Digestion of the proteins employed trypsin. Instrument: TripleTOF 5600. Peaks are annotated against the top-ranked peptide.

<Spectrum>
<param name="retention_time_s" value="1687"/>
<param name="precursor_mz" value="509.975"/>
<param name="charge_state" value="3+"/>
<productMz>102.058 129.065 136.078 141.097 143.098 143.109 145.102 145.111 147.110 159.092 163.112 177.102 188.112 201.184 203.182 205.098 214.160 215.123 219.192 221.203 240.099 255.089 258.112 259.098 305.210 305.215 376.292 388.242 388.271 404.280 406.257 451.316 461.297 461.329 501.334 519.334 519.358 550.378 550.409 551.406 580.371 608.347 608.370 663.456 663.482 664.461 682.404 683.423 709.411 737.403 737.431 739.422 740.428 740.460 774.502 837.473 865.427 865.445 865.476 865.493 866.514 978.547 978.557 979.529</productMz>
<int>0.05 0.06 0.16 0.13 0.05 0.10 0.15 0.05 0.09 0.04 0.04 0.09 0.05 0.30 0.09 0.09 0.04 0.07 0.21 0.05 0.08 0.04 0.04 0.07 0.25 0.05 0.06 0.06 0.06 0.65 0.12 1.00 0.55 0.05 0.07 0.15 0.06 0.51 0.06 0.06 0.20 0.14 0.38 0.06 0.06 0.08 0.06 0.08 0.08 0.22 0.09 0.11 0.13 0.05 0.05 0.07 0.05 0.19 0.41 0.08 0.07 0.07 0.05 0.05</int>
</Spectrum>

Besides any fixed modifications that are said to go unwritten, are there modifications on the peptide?
Yes, the peptide bears an iTRAQ 8-plex tag on the N-terminus and an iTRAQ 8-plex tag on K8.

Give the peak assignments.
451.316 [y1], 404.280 [b1], 461.297 [b2], 550.378 [y2], 865.476 [b5], 608.370 [b3], 305.210 [whole tag], 737.403 [b4], 580.371 [a3], 177.102 [int. GF-CO], 205.098 [int. GF], 837.473 [a5], 376.292 [a1], 663.482 [y3], 978.557 [b6], 774.502 [y4-NH3]

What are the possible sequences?
- (itraq8)-VGFEQLVK(itraq8) 99%

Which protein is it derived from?
GDP-mannose 4,6-dehydratase (Ahy_Scaffold1g106663, A0A444WR57), residues 331 to 338 (other genes whose proteins hold it: 1).

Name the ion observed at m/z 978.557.
For m/z 978.557, the assignment is b6: the first 6 residues (VGFEQL), charge 1+.

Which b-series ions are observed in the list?
b1, b2, b3, b4, b5 and b6.

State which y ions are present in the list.
y1, y2 and y3.